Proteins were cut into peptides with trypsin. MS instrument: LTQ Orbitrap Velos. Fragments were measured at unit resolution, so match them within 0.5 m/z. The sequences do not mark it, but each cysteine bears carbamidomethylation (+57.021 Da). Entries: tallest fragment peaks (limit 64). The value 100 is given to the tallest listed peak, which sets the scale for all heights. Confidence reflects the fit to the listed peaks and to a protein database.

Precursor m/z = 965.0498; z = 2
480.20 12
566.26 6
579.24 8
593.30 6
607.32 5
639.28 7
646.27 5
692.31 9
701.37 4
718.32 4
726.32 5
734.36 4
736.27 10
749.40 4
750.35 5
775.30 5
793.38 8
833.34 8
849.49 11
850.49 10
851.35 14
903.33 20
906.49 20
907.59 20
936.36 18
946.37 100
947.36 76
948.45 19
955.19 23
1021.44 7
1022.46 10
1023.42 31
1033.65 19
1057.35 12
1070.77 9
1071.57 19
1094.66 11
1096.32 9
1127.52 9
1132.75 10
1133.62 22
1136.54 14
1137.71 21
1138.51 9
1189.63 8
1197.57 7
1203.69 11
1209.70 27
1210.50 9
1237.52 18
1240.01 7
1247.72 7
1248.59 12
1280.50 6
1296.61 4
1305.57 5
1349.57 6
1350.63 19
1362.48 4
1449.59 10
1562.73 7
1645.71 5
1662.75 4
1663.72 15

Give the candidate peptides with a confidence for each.
HQTLVLTLPTVAFLEDK[+4.0251], 0.99

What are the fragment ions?
1023.42 is y9, 906.49 is b8, 1350.63 is y12, 1237.52 is y11, 1663.72 is b15 or y15, 1136.54 is y10, 480.20 is b4, 1203.69 is b11, 1449.59 is y13, 692.31 is b6, 793.38 is b7, 579.24 is b5, 1562.73 is y14, 775.30 is b7-H2O, 726.32 is y6

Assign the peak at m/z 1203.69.
Peak at m/z 1203.69, assigned b11: the first 11 residues (HQTLVLTLPTV), charge 1+.

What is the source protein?
Large ribosomal subunit protein uL4m (MRPL4, Q9BYD3), residues 256 to 272.